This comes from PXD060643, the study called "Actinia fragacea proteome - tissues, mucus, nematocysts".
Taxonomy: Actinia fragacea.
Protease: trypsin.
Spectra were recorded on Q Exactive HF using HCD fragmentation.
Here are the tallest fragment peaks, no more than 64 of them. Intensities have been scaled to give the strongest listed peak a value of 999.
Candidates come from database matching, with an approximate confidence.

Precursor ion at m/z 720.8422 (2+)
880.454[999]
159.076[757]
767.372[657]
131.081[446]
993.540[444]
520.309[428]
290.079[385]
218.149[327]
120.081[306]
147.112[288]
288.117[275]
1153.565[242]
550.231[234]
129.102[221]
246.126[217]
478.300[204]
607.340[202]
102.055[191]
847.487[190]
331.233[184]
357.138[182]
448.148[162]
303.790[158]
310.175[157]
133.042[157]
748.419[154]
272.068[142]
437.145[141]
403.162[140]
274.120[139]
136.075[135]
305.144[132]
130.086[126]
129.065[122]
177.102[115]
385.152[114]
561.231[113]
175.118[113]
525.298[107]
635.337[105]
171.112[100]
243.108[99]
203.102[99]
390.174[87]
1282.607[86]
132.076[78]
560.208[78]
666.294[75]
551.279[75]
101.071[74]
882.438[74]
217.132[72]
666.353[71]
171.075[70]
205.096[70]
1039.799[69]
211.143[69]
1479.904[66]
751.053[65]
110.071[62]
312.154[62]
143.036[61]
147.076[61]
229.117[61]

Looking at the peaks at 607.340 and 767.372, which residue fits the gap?
Gap of 160.032 observed, consistent with residue mass 160.031 for cysteine (C) with carbamidomethylation.

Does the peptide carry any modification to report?
Yes, specifically carbamidomethylation on C4 and carbamidomethylation on C7.

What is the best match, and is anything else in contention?
1) SAEC(+57.02)ILC(+57.02)EFIAK (firm, 99%)

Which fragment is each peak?
147.112  y1
218.149  y2
331.233  y3
478.300  y4
607.340  y5
767.372  y6
880.454  y7
993.540  y8
1153.565  y9
1282.607  y10
159.076  b2
288.117  b3
448.148  b4
561.231  b5
129.102  y1-H2O
130.086  y1-NH3
131.081  a2
246.126  internal-C(+57.02)I-CO
272.068  internal-EC(+57.02)-H2O
274.120  internal-C(+57.02)I
290.079  internal-EC(+57.02)
385.152  internal-EC(+57.02)I-H2O
403.162  internal-EC(+57.02)I
437.145  internal-C(+57.02)EF
550.231  internal-LC(+57.02)EF
102.055  immonium E
120.081  immonium F
133.042  immonium C(cam)

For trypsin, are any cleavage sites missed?
None.